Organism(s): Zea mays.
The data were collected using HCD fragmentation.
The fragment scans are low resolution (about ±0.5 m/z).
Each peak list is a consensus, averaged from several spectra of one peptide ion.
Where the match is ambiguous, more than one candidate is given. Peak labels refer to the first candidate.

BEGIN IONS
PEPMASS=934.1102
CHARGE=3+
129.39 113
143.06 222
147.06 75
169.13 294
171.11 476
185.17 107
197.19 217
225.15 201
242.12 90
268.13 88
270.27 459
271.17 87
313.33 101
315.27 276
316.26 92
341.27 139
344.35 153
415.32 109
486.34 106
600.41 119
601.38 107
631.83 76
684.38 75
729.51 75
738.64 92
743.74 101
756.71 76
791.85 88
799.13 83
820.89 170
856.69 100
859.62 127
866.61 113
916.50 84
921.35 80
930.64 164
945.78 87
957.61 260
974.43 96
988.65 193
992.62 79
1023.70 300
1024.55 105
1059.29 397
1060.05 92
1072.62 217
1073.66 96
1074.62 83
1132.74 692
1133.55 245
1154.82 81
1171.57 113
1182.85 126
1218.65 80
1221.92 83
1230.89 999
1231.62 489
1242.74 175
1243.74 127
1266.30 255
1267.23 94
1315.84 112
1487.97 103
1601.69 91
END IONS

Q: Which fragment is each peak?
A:
mz,ion
147.06,y1 +K
315.27,y3 +PA
729.51,y6 +REE
957.61,y8 +VE
1072.62,y9 +D
1171.57,y10 +V
1242.74,y11 +A
1601.69,y14 +DED
930.64,y16²⁺ +EE
1023.70,y18²⁺ +AD
1059.29,y19²⁺ +A
1132.74,y20²⁺ +F
1230.89,y22²⁺ +PV
820.89,y22³⁺
1266.30,y23²⁺ +A
1315.84,y24²⁺ +V
171.11,b2 +VA
270.27,b3 +V
341.27,b4 +A
684.38,b7 +PVF
600.41,b12²⁺
313.33,a4
1073.66,y9 isotope

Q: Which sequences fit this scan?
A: VAVAPVFAADEEDEDAVDVEREEPAK - near certain, 99%